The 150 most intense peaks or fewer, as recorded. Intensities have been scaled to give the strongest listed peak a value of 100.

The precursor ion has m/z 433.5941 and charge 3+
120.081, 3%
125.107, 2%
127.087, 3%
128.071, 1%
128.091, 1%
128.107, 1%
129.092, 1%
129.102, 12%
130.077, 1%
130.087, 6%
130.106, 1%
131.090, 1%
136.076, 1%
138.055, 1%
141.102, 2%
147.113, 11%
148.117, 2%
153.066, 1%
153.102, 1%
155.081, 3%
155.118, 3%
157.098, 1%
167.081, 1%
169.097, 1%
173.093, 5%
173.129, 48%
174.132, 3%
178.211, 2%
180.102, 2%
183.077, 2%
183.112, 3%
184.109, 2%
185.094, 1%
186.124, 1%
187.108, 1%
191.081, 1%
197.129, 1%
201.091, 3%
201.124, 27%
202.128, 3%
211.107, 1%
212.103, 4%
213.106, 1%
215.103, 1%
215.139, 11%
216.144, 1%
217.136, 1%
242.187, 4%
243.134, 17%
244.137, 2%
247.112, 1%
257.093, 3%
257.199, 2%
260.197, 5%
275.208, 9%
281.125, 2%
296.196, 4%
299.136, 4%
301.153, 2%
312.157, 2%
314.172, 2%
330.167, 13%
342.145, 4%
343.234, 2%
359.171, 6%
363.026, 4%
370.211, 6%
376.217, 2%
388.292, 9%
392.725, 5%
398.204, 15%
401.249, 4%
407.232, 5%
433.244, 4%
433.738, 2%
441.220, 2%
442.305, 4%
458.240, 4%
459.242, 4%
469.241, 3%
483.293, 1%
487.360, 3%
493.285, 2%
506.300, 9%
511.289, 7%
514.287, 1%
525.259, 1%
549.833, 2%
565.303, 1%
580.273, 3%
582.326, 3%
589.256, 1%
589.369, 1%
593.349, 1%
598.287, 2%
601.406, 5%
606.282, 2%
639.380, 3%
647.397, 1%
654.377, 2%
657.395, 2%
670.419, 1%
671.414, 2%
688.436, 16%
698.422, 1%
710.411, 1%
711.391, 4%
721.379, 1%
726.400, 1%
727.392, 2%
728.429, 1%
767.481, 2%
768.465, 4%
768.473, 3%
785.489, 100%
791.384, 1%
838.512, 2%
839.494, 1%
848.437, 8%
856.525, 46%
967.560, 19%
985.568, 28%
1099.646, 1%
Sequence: LSLEAPSNVIKK
Confidence in the match: confident, 99%
Other possibilities: none
Modifications: none
Molecular formula: C58H103N15O18
Monoisotopic mass: 1297.7606 Da
Error: -0.1 ppm
Bond coverage: 11 of 11
Order taken from the database: none
Peaks accounted for:
m/z 147.113: y1
m/z 275.208: y2
m/z 388.292: y3
m/z 487.360: y4
m/z 601.406: y5
m/z 688.436: y6
m/z 785.489: y7
m/z 856.525: y8
m/z 985.568: y9
m/z 493.285: y9++
m/z 549.833: y10++
m/z 593.349: y11++
m/z 201.124: b2
m/z 514.287: b5
m/z 129.102: y1-H2O
m/z 130.087: y1-NH3
m/z 257.199: y2-H2O
m/z 670.419: y6-H2O
m/z 671.414: y6-NH3
m/z 767.481: y7-H2O
m/z 768.465: y7-NH3
m/z 838.512: y8-H2O
m/z 839.494: y8-NH3
m/z 967.560: y9-H2O
m/z 183.112: b2-H2O
m/z 296.196: b3-H2O
m/z 173.129: a2
m/z 141.102: int(AP-CO)
m/z 157.098: int(PS-CO)
m/z 167.081: int(PS-H2O)
m/z 169.097: int(AP)
m/z 185.094: int(PS)
m/z 215.139: int(LE-CO)
m/z 242.187: int(IK)
m/z 243.134: int(LE)
m/z 281.125: int(PSN-H2O)
m/z 299.136: int(PSN)
m/z 301.153: int(SNV)
m/z 312.157: int(SLE-H2O)
m/z 314.172: int(LEA)
m/z 330.167: int(SLE)
m/z 398.204: int(PSNV)
m/z 511.289: int(PSNVI)
m/z 639.380: int(PSNVIK)
m/z 130.106: y1-H2O M+1
m/z 131.090: y1-NH3 M+1
m/z 148.117: y1 M+1
m/z 174.132: a2 M+1
m/z 202.128: b2 M+1
m/z 216.144: int(LE-CO) M+1
m/z 244.137: int(LE) M+1

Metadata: Species in the dataset: Spodoptera frugiperda and Trichoplusia ni. Experimental condition: strain: High Five; material: cells; extract: tryptic peptides, high pH reversed-phase prefractionated; method: MaxQuant Andromeda peak list, HCD FTMS. Proteins were proteolysed with trypsin. Multiply charged fragments may be listed at their singly charged m/z, since the data were charge-deconvoluted.